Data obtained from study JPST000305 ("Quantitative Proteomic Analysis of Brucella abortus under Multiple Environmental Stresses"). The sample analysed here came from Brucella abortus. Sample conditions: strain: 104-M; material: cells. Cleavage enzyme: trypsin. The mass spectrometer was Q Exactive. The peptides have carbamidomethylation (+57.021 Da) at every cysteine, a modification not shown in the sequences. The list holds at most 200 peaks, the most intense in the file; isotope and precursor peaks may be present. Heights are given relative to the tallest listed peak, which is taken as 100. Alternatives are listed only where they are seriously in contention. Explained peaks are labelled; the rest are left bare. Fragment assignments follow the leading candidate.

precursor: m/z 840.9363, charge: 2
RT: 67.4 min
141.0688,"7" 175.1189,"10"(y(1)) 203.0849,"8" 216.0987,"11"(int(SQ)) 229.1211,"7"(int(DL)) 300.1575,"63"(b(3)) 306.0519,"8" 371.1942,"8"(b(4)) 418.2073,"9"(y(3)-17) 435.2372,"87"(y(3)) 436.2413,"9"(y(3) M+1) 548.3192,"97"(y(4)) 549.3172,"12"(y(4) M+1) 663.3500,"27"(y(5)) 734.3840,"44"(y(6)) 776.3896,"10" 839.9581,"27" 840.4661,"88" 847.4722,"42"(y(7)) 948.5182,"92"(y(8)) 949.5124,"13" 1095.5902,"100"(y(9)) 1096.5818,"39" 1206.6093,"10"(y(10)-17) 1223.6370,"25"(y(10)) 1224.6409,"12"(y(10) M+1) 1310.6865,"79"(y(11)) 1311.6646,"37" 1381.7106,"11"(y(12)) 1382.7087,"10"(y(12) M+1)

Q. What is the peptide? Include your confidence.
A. ADLASQFTLADIPYR 99%

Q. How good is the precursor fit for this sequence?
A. We calculate m/z 840.9332, so the error is +3.7 ppm.

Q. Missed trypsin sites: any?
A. None were missed.

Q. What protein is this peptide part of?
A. GTP 3',8-cyclase (moaA, Q57DG3), residues 226 to 240.